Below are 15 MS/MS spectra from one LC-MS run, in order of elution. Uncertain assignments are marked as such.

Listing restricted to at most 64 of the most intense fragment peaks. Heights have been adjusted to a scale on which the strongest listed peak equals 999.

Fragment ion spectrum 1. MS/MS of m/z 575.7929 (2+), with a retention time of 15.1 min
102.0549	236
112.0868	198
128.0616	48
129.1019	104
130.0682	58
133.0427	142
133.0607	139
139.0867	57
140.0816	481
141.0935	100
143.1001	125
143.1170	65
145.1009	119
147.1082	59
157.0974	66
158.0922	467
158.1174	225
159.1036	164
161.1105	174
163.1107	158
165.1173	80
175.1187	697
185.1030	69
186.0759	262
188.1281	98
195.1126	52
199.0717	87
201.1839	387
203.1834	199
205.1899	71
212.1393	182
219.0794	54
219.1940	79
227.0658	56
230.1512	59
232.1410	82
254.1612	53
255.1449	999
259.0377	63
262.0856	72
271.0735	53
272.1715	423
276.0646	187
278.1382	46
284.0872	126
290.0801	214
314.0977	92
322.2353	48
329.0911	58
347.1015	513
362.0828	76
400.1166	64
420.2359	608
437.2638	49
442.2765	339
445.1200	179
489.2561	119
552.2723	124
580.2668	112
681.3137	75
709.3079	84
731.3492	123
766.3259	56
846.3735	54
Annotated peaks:
mz,ion
175.1187,y1+
272.1715,y2+
442.2765,y4+
731.3492,y6+
420.2359,b1+
580.2668,b2+
709.3079,b3+
766.3259,b4+
158.0922,y1-NH3+
254.1612,y2-H2O+
255.1449,y2-NH3+
552.2723,a2+
681.3137,a3+
329.0911,int C[Carbamidomethyl]EG-H2O
347.1015,int C[Carbamidomethyl]EG
102.0549,E immonium
112.0868,R-NH3 immonium
133.0427,C(cam) immonium
Suggested sequence: [iTRAQ8plex]-DC[Carbamidomethyl]EGLPR
Estimated probability: 99%
Could also be: none close
Formula: C40[13C]7H79N14[15N]O16S; Bond coverage: 6 of 6; Measured neutral mass: 1149.571 Da

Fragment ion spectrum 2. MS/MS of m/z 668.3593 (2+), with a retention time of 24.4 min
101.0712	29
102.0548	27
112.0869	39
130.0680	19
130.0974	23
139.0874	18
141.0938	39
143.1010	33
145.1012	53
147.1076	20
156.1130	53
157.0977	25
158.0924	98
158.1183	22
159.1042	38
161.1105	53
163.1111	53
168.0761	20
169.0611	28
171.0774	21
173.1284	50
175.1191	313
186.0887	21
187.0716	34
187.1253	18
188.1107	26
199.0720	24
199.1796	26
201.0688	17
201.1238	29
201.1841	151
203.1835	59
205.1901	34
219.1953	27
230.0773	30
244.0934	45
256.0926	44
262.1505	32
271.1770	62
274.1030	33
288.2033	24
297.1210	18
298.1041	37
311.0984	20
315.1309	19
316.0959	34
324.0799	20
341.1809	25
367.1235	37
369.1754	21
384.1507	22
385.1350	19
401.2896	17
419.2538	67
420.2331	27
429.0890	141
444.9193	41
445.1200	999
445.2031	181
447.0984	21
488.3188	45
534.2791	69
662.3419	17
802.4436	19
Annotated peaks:
mz,ion
175.1191,y1+
288.2033,y2+
401.2896,y3+
488.3188,y4+
802.4436,y7+
419.2538,b1+
534.2791,b2+
662.3419,b3+
158.0924,y1-NH3+
271.1770,y2-NH3+
101.0712,Q immonium
102.0548,E immonium
112.0869,R-NH3 immonium
Suggested sequence: [iTRAQ8plex]-NDQGESLIR
Estimated probability: 99%
Could also be: none close
Formula: C48[13C]7H94N17[15N]O20; Bond coverage: 7 of 8; Measured neutral mass: 1334.704 Da

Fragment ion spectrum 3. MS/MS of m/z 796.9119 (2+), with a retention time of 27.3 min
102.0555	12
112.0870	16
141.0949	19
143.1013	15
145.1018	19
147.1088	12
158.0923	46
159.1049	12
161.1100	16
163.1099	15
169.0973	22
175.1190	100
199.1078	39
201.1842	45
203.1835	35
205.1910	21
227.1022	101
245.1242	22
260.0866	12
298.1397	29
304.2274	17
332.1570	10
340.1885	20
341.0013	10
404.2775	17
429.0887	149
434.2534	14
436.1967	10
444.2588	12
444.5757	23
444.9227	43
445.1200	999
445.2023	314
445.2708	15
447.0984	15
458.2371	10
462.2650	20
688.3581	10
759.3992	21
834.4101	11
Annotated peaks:
mz,ion
175.1190,y1+
462.2650,y4+
688.3581,y6+
759.3992,y7+
404.2775,b1+
834.4101,b6+
158.0923,y1-NH3+
245.1242,y2-NH3+
332.1570,y3-NH3+
444.2588,y4-H2O+
102.0555,E immonium
112.0870,R-NH3 immonium
Suggested sequence: [iTRAQ8plex]-VGNSGDAPELSSR
Estimated probability: 90%
Could also be: none close
Formula: C58[13C]7H109N20[15N]O25; Bond coverage: 5 of 12; Measured neutral mass: 1591.809 Da

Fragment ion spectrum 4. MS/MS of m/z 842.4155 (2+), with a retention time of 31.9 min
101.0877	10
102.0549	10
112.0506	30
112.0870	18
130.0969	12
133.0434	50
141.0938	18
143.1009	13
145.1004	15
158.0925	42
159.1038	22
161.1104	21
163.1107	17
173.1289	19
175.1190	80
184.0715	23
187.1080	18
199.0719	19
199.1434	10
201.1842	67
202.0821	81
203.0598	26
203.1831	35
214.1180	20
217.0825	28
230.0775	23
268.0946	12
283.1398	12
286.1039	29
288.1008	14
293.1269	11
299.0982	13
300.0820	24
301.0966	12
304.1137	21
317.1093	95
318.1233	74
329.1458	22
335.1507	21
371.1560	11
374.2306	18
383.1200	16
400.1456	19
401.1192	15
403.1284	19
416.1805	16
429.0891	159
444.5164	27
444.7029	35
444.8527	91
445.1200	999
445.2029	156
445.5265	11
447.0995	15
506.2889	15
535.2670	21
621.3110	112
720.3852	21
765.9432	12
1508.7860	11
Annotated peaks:
mz,ion
175.1190,y1+
335.1507,y2+
535.2670,y4+
506.2889,b2+
621.3110,b3+
720.3852,b4+
158.0925,y1-NH3+
318.1233,y2-NH3+
102.0549,E immonium
112.0870,R-NH3 immonium
133.0434,C(cam) immonium
Suggested sequence: [iTRAQ8plex]-SNDVVNSESIC[Carbamidomethyl]R
Estimated probability: 90%
Could also be: none close
Formula: C60[13C]7H114N21[15N]O26S; Bond coverage: 6 of 11; Measured neutral mass: 1682.816 Da

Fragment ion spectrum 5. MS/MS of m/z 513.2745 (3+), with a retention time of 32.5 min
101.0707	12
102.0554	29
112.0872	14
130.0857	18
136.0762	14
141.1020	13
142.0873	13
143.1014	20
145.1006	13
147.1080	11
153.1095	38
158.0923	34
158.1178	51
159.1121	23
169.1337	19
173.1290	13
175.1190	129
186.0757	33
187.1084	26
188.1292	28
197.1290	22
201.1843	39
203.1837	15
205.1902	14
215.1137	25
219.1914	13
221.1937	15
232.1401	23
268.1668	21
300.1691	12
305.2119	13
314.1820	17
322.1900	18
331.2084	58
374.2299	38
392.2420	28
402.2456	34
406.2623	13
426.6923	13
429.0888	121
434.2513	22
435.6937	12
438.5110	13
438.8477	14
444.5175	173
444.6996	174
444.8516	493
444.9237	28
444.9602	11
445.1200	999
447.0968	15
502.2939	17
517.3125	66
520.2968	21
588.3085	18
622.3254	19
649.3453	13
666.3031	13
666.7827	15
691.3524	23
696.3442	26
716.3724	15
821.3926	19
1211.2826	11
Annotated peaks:
mz,ion
175.1190,y1+
232.1401,y2+
331.2084,y3+
517.3125,y5+
392.2420,b1+
649.3453,b3+
821.3926,b5+
158.0923,y1-NH3+
215.1137,y2-NH3+
314.1820,y3-NH3+
502.2939,b2-H2O+
101.0707,Q immonium
102.0554,E immonium
112.0872,R-NH3 immonium
305.2119,cleaved tag
Suggested sequence: [iTRAQ8plex]-SQEGDSISVVGR
Estimated probability: 90%
Could also be: none close
Formula: C56[13C]7H108N19[15N]O24; Bond coverage: 7 of 11; Measured neutral mass: 1536.802 Da

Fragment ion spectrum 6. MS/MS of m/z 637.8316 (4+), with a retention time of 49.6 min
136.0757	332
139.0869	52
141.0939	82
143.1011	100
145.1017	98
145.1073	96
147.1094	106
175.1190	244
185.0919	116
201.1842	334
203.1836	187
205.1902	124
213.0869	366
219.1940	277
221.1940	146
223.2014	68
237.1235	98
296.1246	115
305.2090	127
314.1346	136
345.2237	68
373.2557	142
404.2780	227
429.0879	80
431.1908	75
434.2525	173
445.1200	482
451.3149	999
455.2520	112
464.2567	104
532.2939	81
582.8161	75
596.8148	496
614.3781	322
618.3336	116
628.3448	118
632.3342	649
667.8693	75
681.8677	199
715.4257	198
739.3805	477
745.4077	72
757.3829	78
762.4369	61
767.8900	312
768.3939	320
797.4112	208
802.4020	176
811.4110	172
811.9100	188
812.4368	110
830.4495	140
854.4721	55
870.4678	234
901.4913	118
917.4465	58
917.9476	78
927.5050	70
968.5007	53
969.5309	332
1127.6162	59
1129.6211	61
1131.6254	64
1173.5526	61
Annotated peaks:
mz,ion
451.3149,y1+
614.3781,y2+
715.4257,y3+
830.4495,y4+
927.5050,y5+
464.2567,y5++
434.2525,b1+
762.4369,b4+
532.2939,b7++
596.8148,b8++
632.3342,b9++
681.8677,b10++
739.3805,b11++
767.8900,b12++
811.4110,b13++
917.4465,b15++
812.4368,y4-H2O+
455.2520,y5-H2O++
745.4077,b4-NH3+
802.4020,b13-H2O++
185.0919,int SP
213.0869,int PD
296.1246,int PDT-H2O
314.1346,int PDT
431.1908,int PGFE
136.0757,Y immonium
305.2090,cleaved tag
768.3939,b12++ 13C
811.9100,b13++ 13C
917.9476,b15++ 13C
Suggested sequence: [iTRAQ8plex]-ETARPGFEAVDGSPDTYK[iTRAQ8plex]
Estimated probability: 99%
Could also be: none close
Formula: C98[13C]14H174N28[15N]2O37; Bond coverage: 13 of 17; Measured neutral mass: 2547.297 Da

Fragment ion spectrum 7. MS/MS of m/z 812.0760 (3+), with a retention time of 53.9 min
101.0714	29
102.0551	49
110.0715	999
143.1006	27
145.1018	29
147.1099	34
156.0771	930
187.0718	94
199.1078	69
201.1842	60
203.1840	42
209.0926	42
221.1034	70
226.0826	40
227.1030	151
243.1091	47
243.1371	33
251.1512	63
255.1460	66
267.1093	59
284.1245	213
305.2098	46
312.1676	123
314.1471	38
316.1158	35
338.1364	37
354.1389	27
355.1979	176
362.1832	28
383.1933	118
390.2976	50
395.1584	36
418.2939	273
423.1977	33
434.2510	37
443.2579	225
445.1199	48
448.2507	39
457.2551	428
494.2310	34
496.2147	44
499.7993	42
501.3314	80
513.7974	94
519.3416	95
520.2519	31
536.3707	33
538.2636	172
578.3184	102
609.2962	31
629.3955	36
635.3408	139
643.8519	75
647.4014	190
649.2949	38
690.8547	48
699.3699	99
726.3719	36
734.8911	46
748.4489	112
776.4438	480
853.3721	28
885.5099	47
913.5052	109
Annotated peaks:
mz,ion
156.0771,y1+
255.1460,y2+
312.1676,y3+
538.2636,y5+
853.3721,y8+
418.2939,b1+
519.3416,b2+
647.4014,b3+
776.4438,b4+
913.5052,b5+
457.2551,b5++
513.7974,b6++
578.3184,b7++
635.3408,b8++
699.3699,b9++
734.8911,b10++
423.1977,y4-H2O+
520.2519,y5-H2O+
649.2949,y6-H2O+
501.3314,b2-H2O+
629.3955,b3-H2O+
448.2507,b5-H2O++
690.8547,b9-NH3++
726.3719,b10-NH3++
390.2976,a1+
748.4489,a4+
885.5099,a5+
187.0718,int GE
199.1078,int EP-CO
209.0926,int EP-H2O
227.1030,int EP
243.1091,int NQ
243.1371,int LE
251.1512,int HL
267.1093,int EH
284.1245,int PEG
314.1471,int NQA
316.1158,int GEE
383.1933,int PEGV
494.2310,int HLEN
496.2147,int TQEH
101.0714,Q immonium
102.0551,E immonium
110.0715,H immonium
305.2098,cleaved tag
Suggested sequence: [iTRAQ8plex]-LTQEHLENQALGEEPEGVH
Estimated probability: 99%
Could also be: none close
Formula: C97[13C]7H164N29[15N]O37; Bond coverage: 15 of 18; Measured neutral mass: 2433.206 Da

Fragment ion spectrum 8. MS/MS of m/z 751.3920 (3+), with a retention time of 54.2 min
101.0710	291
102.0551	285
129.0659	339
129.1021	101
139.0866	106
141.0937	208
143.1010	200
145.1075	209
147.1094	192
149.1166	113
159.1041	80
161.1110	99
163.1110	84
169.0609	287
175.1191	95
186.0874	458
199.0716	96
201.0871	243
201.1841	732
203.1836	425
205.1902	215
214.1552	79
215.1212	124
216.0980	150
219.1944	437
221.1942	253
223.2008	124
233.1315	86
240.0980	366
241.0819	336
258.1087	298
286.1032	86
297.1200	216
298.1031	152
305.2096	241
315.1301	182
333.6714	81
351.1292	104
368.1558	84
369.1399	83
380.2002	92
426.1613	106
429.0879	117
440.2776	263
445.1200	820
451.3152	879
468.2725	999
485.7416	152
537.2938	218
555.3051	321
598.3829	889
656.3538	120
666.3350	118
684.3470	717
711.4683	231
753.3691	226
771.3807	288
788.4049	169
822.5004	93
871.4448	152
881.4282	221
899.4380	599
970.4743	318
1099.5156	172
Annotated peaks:
mz,ion
451.3152,y1+
598.3829,y2+
711.4683,y3+
468.2725,b1+
555.3051,b2+
684.3470,b3+
771.3807,b4+
899.4380,b5+
970.4743,b6+
1099.5156,b7+
822.5004,y4-NH3+
537.2938,b2-H2O+
666.3350,b3-H2O+
753.3691,b4-H2O+
881.4282,b5-H2O+
440.2776,a1+
656.3538,a3+
871.4448,a5+
186.0874,int GQ
201.0871,int AE
216.0980,int SQ
240.0980,int QE-H2O
258.1087,int QE
297.1200,int EGQ-H2O
315.1301,int EGQ
101.0710,Q immonium
102.0551,E immonium
305.2096,cleaved tag
Suggested sequence: [iTRAQ8plex]-YSESQAEGQEQLFK[iTRAQ8plex]
Estimated probability: 99%
Could also be: none close
Formula: C85[13C]14H154N24[15N]2O33; Bond coverage: 10 of 13; Measured neutral mass: 2251.154 Da

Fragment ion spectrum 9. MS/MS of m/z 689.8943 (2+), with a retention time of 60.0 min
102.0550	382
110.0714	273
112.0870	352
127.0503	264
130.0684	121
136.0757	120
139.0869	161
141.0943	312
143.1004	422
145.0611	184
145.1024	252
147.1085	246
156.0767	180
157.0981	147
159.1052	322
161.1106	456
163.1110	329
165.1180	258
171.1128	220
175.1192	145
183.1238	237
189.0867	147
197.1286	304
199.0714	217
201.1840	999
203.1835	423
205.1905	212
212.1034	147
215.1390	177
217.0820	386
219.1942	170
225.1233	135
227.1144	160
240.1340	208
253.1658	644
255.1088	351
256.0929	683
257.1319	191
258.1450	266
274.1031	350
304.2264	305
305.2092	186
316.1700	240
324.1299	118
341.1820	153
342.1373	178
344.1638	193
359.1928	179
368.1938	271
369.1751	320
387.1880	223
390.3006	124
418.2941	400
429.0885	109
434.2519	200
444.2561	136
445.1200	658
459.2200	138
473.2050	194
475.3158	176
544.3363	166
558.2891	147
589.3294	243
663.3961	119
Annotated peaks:
mz,ion
418.2941,b1+
475.3158,b2+
558.2891,y5-NH3+
544.3363,b3-H2O+
390.3006,a1+
102.0550,E immonium
112.0870,R-NH3 immonium
305.2092,cleaved tag
Suggested sequence: [iTRAQ8plex]-LGSEIRDSVV
Estimated probability: 60%
Could also be: [iTRAQ8plex]-EEVRRETR [5%]; none of these [35%]
Measured neutral mass: 1377.774 Da

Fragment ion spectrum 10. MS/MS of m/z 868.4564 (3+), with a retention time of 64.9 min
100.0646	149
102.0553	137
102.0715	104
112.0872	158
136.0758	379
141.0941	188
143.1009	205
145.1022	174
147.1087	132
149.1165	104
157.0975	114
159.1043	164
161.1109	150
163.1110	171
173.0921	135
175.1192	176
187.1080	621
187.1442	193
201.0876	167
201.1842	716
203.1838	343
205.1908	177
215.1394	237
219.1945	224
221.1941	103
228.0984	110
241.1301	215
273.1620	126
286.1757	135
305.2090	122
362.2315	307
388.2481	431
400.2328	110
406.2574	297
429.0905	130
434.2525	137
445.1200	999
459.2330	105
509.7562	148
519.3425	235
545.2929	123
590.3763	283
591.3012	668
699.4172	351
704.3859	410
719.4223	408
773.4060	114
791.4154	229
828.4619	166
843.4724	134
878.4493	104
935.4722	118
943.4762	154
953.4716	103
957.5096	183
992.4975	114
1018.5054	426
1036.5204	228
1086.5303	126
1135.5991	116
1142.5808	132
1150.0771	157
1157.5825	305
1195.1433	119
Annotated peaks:
mz,ion
187.1080,y2+
699.4172,y7+
828.4619,y8+
957.5096,y9+
1086.5303,y10+
1157.5825,y11+
406.2574,b1+
519.3425,b2+
590.3763,b3+
719.4223,b4+
400.2328,int AATR
102.0553,E immonium
112.0872,R-NH3 immonium
305.2090,cleaved tag
Suggested sequence: [iTRAQ8plex]-TLAEINASRADAEEEAATRIPA
Estimated probability: 90%
Could also be: none close
Formula: C102[13C]7H183N32[15N]O40; Bond coverage: 10 of 21; Measured neutral mass: 2602.347 Da

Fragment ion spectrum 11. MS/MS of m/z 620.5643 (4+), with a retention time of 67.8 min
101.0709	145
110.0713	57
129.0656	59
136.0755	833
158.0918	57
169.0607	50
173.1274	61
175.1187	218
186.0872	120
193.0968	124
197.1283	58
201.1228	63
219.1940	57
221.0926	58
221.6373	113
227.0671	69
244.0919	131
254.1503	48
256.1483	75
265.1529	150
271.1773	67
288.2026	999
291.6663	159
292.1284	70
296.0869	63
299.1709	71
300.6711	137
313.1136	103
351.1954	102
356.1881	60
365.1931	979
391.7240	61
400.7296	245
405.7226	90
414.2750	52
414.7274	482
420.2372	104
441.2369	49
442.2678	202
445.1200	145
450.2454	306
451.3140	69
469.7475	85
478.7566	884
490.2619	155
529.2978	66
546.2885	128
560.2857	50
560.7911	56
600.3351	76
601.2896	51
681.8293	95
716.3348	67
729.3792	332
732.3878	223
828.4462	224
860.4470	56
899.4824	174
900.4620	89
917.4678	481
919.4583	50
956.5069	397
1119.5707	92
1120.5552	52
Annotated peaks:
mz,ion
175.1187,y1+
288.2026,y2+
490.2619,y4+
732.3878,y6+
860.4470,y7+
917.4678,y8+
442.2678,b1+
221.6373,b1++
529.2978,b2+
265.1529,b2++
600.3351,b3+
300.6711,b3++
729.3792,b4+
365.1931,b4++
828.4462,b5+
414.7274,b5++
899.4824,b6+
450.2454,b6++
956.5069,b7+
478.7566,b7++
1119.5707,b8+
560.2857,b8++
681.8293,b10++
158.0918,y1-NH3+
271.1773,y2-NH3+
601.2896,y5-H2O+
256.1483,b2-H2O++
291.6663,b3-H2O++
356.1881,b4-H2O++
405.7226,b5-H2O++
441.2369,b6-H2O++
469.7475,b7-H2O++
716.3348,b11-H2O++
414.2750,a1+
129.0656,int AG
173.1274,int SI-CO
186.0872,int GQ
193.0968,int GY-CO
201.1228,int SI
221.0926,int GY
244.0919,int QD
292.1284,int YQ
299.1709,int IGQ
101.0709,Q immonium
110.0713,H immonium
136.0755,Y immonium
560.7911,b8++ 13C
1120.5552,b8+ 13C
Suggested sequence: [iTRAQ8plex]-HSAEVAGYQDSIGQLESDLR
Estimated probability: 99%
Could also be: none close
Formula: C98[13C]7H167N30[15N]O38; Bond coverage: 15 of 19; Measured neutral mass: 2478.228 Da

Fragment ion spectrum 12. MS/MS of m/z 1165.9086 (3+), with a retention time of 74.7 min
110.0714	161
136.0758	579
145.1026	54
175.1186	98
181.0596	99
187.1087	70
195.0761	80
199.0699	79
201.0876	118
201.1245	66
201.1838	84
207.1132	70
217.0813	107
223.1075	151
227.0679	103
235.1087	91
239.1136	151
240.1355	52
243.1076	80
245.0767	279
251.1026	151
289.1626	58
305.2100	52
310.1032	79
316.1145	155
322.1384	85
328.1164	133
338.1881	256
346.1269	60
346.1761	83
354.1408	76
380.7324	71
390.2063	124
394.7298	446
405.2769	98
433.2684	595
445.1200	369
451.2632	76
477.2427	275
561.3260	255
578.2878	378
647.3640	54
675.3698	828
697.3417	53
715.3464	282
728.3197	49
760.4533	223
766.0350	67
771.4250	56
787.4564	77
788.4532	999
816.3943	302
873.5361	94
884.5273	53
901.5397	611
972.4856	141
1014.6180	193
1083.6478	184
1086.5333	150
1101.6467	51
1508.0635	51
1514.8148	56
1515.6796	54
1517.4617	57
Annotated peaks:
mz,ion
175.1186,y1+
289.1626,y3+
390.2063,y4+
477.2427,y5+
578.2878,y6+
715.3464,y7+
816.3943,y8+
972.4856,y10+
1086.5333,y11+
433.2684,b1+
561.3260,b2+
675.3698,b3+
788.4532,b4+
901.5397,b5+
1014.6180,b6+
1101.6467,b7+
697.3417,y7-H2O+
771.4250,b4-NH3+
884.5273,b5-NH3+
1083.6478,b7-H2O+
405.2769,a1+
647.3640,a3+
760.4533,a4+
873.5361,a5+
199.0699,int TD-H2O
201.0876,int AE
201.1245,int LS
207.1132,int YA-CO
217.0813,int TD
223.1075,int SY-CO
227.0679,int ED-H2O
235.1087,int YA
239.1136,int TH
243.1076,int QN
245.0767,int ED
251.1026,int SY
316.1145,int AED
322.1384,int SYA
328.1164,int DET-H2O
346.1269,int DET
110.0714,H immonium
136.0758,Y immonium
305.2100,cleaved tag
Suggested sequence: [iTRAQ8plex]-QQNLILSYAEDETDVEGTVNGVTHTSTGGR
Estimated probability: 99%
Could also be: none close
Formula: C139[13C]7H235N42[15N]O56; Bond coverage: 16 of 29; Measured neutral mass: 3494.704 Da

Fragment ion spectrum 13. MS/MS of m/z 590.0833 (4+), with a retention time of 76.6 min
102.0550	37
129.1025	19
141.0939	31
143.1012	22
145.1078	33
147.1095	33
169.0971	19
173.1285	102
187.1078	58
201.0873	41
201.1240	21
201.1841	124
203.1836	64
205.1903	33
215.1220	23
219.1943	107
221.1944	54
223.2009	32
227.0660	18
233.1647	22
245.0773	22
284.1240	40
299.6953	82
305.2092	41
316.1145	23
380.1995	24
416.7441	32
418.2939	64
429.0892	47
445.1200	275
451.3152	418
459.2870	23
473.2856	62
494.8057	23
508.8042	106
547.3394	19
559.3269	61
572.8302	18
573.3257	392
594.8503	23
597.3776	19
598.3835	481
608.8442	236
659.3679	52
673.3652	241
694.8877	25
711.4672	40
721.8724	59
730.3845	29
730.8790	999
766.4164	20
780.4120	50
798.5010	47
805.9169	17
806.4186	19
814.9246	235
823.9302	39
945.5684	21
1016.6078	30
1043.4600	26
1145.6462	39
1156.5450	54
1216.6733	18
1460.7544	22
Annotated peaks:
mz,ion
451.3152,y1+
598.3835,y2+
299.6953,y2++
711.4672,y3+
798.5010,y4+
418.2939,b1+
547.3394,b2+
416.7441,b4++
945.5684,b5+
473.2856,b5++
1016.6078,b6+
508.8042,b6++
1145.6462,b7+
573.3257,b7++
1216.6733,b8+
608.8442,b8++
673.3652,b9++
1460.7544,b10+
730.8790,b10++
780.4120,b11++
823.9302,b12++
721.8724,b10-H2O++
814.9246,b12-H2O++
169.0971,int VS-H2O
173.1285,int SI-CO
187.1078,int VS
201.0873,int AE
201.1240,int SI
227.0660,int ED-H2O
245.0773,int ED
316.1145,int AED
102.0550,E immonium
305.2092,cleaved tag
Suggested sequence: [iTRAQ8plex]-IERELAEAEDVSIFK[iTRAQ8plex]
Estimated probability: 99%
Could also be: none close
Formula: C91[13C]14H173N25[15N]2O33; Bond coverage: 13 of 14; Measured neutral mass: 2356.304 Da

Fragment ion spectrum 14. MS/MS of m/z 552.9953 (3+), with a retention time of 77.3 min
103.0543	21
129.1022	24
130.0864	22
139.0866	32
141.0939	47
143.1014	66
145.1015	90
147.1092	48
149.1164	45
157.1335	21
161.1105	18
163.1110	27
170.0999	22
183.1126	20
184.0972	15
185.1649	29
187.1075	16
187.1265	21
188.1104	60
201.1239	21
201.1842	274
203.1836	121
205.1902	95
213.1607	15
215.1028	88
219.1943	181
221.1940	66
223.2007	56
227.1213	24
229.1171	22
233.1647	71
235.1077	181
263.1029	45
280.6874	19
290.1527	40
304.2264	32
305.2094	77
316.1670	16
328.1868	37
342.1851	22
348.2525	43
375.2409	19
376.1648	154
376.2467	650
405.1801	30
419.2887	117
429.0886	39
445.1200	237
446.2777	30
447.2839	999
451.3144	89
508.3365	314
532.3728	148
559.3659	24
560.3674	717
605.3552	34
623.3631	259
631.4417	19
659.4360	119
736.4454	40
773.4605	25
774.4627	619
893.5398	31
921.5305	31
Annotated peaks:
mz,ion
451.3144,y1+
508.3365,y2+
623.3631,y3+
736.4454,y4+
376.2467,b1+
447.2839,b2+
560.3674,b3+
659.4360,b4+
774.4627,b5+
921.5305,b6+
605.3552,y3-H2O+
348.2525,a1+
419.2887,a2+
532.3728,a3+
631.4417,a4+
893.5398,a6+
185.1649,int LV-CO
187.1075,int VD-CO
201.1239,int LD-CO
213.1607,int LV
215.1028,int VD
229.1171,int LD
235.1077,int DF-CO
263.1029,int DF
328.1868,int LVD
305.2094,cleaved tag
Suggested sequence: [iTRAQ8plex]-AALVDFLDGK[iTRAQ8plex]
Estimated probability: 99%
Could also be: none close
Formula: C62[13C]14H125N17[15N]2O21; Bond coverage: 9 of 9; Measured neutral mass: 1655.964 Da

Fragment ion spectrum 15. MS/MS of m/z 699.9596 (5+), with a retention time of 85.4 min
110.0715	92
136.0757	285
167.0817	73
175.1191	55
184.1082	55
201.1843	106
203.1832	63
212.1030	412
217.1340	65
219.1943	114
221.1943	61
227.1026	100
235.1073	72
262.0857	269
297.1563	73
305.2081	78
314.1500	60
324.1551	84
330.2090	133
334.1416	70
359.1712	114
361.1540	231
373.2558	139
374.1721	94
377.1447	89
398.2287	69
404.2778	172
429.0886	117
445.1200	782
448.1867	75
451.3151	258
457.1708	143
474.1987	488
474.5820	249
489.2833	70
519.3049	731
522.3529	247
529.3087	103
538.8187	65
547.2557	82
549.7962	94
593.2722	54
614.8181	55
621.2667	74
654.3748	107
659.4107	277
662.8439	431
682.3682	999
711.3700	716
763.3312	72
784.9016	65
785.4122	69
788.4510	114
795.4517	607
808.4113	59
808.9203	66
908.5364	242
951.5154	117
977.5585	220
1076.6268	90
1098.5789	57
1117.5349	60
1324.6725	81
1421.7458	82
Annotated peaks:
mz,ion
451.3151,y1+
522.3529,y2+
659.4107,y3+
330.2090,y3++
788.4510,y4+
951.5154,y5+
1098.5789,y6+
549.7962,y6++
1324.6725,y8+
662.8439,y8++
711.3700,y9++
474.5820,y9+++
784.9016,y10++
404.2778,b1+
519.3049,b2+
682.3682,b3+
795.4517,b4+
908.5364,b5+
977.5585,b6-H2O+
1076.6268,b7-H2O+
654.3748,a3+
184.1082,int PN-CO
212.1030,int PN
227.1026,int PE
262.0857,int M[Oxidation]N
324.1551,int PPE
334.1416,int SVM[Oxidation]
359.1712,int PNF
361.1540,int VM[Oxidation]N
374.1721,int PEF
377.1447,int NFD
448.1867,int SVM[Oxidation]N
474.1987,int PNFD
621.2667,int PNFDF
763.3312,int PPEFYE
110.0715,H immonium
136.0757,Y immonium
305.2081,cleaved tag
785.4122,y10++ 13C
Suggested sequence: [iTRAQ8plex]-VDYILSVM[Oxidation]NVPNFDFPPEFYEHAK[iTRAQ8plex]
Estimated probability: 99%
Could also be: none close
Formula: C150[13C]14H239N35[15N]2O45S; Bond coverage: 14 of 23; Measured neutral mass: 3494.762 Da

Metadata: The sample derives from Rattus rattus. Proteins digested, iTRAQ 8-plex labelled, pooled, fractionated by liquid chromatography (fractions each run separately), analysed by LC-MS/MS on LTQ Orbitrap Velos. Recorded for this sample: material: INS-1E insulinoma cells; strain: INS-1E. Protease for the digest: trypsin. MS instrument: LTQ Orbitrap Velos | fragmentation: HCD.